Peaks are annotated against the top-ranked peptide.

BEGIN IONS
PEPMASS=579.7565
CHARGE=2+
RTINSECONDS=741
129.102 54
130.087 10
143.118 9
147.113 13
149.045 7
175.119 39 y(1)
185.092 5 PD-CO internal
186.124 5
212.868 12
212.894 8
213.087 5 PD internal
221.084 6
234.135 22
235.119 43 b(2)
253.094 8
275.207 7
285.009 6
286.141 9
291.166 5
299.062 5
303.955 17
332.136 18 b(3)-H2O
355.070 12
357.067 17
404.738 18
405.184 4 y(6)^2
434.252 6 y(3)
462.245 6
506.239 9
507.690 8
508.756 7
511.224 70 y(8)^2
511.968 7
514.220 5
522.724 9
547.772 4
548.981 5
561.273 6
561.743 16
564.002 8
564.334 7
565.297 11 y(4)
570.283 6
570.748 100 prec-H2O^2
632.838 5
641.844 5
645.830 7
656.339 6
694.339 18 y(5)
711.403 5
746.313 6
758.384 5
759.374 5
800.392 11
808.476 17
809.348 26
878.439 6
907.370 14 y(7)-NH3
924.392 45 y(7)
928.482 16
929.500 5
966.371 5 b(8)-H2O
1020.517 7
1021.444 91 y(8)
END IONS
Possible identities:
1. HPDDEMMKR (confidence 99%)
Elemental formula: C46H75N15O16S2
Intensity explained: 50%
Bonds covered: 7 of 8
Protein: Cartilage-associated protein (CRTAP, O75718)
Residues: 175-183
Organism: Homo sapiens

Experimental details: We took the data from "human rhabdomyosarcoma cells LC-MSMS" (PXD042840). The specimen is from Homo sapiens. Experimental condition: strain: RD cell line; EV-A71 strain H; material: cells; medium: DMEM with 2% FBS; treatment: EV-A71 infection + Pien Tze Huang; dose: 20 µg/mL Pien Tze Huang; MOI 0.01; time: 24 h. Digest: trypsin. Measured on Q Exactive HF (HCD).